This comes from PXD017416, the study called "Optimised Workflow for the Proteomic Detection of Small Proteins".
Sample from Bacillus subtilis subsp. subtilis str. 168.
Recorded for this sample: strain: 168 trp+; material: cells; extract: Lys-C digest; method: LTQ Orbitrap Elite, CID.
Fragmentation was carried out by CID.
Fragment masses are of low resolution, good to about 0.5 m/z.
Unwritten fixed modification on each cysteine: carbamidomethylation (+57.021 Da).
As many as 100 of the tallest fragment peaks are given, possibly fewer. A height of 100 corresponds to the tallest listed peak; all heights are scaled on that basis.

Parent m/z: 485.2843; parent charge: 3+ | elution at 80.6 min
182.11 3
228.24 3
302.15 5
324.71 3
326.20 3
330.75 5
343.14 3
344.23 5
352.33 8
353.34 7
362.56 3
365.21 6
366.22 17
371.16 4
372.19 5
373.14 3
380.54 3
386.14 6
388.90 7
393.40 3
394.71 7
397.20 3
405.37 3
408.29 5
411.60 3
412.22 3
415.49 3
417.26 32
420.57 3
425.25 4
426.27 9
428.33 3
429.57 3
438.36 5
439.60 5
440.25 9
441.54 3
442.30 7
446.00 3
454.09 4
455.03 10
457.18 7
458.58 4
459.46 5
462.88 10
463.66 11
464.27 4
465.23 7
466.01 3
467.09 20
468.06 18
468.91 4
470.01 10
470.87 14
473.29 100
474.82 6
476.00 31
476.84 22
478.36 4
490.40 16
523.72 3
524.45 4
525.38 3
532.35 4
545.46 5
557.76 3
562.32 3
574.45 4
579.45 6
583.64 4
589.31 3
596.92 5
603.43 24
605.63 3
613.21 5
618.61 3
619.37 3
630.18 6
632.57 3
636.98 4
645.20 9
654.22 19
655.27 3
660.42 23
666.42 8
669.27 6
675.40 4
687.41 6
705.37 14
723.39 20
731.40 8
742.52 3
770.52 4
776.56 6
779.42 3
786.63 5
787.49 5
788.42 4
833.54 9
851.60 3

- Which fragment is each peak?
  y3 = 365.21, b7++ = 366.22, y9-H2O++ = 417.26, y9++ = 426.27, b4-NH3 = 473.29, y4 = 478.36, b4 = 490.40, y5 = 579.45, b5 = 603.43, b6 = 660.42, y6 = 666.42, y7-H2O = 705.37, y7 = 723.39, b7 = 731.40

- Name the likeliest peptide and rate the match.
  {"KITFIGAGSTIFAK": "99%"}

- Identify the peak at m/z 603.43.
  m/z 603.43 corresponds to b5, i.e. the first 5 residues (KITFI), charge 1+.

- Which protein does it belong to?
  Alpha-galactosidase (melA, O34645), residues 3 to 16.

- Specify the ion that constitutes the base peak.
  m/z 473.29 is b4-NH3: the first 4 residues (KITF), charge 1+ after loss of ammonia.